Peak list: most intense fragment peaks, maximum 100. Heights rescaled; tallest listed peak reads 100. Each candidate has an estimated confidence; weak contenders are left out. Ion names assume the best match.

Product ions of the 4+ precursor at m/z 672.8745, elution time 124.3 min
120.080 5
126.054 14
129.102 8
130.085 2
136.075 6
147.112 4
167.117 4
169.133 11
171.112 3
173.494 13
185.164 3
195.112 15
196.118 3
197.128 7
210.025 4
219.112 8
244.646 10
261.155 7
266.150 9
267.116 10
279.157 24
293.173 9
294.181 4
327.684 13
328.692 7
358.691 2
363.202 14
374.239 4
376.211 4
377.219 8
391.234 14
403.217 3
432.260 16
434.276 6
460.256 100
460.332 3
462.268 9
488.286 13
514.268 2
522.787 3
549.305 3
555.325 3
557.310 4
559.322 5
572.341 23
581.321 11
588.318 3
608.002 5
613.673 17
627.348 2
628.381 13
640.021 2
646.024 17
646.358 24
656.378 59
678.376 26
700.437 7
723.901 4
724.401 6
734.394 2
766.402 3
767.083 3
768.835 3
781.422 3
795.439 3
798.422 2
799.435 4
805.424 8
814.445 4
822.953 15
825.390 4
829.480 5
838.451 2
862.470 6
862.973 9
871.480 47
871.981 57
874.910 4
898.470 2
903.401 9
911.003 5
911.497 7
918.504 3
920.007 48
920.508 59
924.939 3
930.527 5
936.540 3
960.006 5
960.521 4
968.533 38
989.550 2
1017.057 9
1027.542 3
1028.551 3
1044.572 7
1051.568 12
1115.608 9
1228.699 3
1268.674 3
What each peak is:
  120.080 imm F
  129.102 y1-H2O
  130.085 y1-NH3
  147.112 y1
  167.117 PP-CO internal
  169.133 a2
  195.112 PP internal
  197.128 b2
  219.112 FA internal
  261.155 y2
  266.150 PPA internal
  294.181 b3
  363.202 PPPA internal
  374.239 y3
  391.234 b4
  460.256 PPPPA internal
  488.286 b5
  514.268 PPTFA internal
  522.787 y9++
  549.305 y10-H2O++
  557.310 PPPPAP internal
  572.341 y5
  581.321 y16+++
  613.673 y17+++
  627.348 PPTFAL internal
  628.381 a7
  646.024 y18+++
  646.358 y18+++ isotope
  656.378 b7
  678.376 y19+++
  700.437 y6
  723.901 y13++
  814.445 y15-NH3++
  822.953 y15++
  829.480 y7
  862.470 y16-H2O++
  862.973 y16-NH3++
  871.480 y16++
  871.981 y16++ isotope
  911.003 y17-H2O++
  911.497 y17-NH3++
  920.007 y17++
  920.508 y17++ isotope
  930.527 y8
  968.533 y18++
  1017.057 y19++
  1027.542 y9-NH3
  1028.551 y9-NH3 isotope
  1115.608 y10
  1228.699 y11
Peptide: PVPPPPAPPPPPTFALANTEKPTLNK
Probability correct: 99%
Runners-up: nothing close
PTMs: none
Backbone bonds with an ion: 20 of 25
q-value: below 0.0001
Taxon: Mus musculus

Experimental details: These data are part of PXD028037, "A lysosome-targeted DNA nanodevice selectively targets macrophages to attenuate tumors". The analysed material came from Mus musculus. Protease: trypsin. Spectra were recorded on Orbitrap Fusion Lumos using HCD fragmentation.